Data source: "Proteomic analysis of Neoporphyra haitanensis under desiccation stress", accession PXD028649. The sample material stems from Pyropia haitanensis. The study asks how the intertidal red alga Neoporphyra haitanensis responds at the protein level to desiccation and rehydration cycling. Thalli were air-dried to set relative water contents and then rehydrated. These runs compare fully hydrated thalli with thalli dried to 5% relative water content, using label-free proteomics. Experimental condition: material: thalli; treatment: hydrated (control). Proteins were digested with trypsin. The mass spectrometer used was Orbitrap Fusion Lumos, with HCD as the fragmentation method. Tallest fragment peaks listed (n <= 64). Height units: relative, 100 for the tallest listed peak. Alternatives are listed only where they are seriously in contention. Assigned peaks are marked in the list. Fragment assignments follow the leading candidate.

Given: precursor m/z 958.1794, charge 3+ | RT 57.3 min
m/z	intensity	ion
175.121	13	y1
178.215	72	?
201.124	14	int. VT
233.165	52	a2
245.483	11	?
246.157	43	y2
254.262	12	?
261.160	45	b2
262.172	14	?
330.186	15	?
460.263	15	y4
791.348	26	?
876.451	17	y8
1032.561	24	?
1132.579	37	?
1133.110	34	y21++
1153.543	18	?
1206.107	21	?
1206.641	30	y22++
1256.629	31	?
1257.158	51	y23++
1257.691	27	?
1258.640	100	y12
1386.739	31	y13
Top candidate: LFVTFGSEILQ[Deamidated]HLKPEGVVSTEVDAR (confidence 0.80); alternatively other (confidence 0.20)